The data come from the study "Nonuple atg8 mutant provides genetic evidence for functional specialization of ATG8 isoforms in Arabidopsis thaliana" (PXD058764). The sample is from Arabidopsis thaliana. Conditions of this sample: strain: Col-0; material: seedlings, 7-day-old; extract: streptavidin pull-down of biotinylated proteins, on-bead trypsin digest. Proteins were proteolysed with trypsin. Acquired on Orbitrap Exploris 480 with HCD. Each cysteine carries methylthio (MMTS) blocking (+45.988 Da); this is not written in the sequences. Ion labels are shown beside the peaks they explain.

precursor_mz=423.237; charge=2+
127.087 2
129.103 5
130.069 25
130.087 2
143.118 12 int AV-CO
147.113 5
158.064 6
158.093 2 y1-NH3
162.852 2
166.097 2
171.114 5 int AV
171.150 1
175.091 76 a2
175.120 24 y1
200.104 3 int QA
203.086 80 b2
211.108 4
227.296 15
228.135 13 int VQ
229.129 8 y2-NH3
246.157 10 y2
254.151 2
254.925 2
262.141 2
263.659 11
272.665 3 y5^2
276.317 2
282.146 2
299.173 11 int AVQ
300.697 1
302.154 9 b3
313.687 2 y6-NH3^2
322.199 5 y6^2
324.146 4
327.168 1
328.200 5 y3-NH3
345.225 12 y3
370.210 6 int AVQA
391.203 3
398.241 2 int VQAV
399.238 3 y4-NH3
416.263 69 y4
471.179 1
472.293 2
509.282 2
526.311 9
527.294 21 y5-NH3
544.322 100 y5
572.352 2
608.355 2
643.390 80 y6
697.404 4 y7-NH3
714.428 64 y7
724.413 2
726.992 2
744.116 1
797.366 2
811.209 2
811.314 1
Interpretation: MAVQAVAR
Certainty: 99%
Lower-ranked matches: none found
Chemical formula: C35H64N12O10S | Explained intensity: 83% | Cleavages seen: 7 of 7 | Precursor neutral mass: 844.459 Da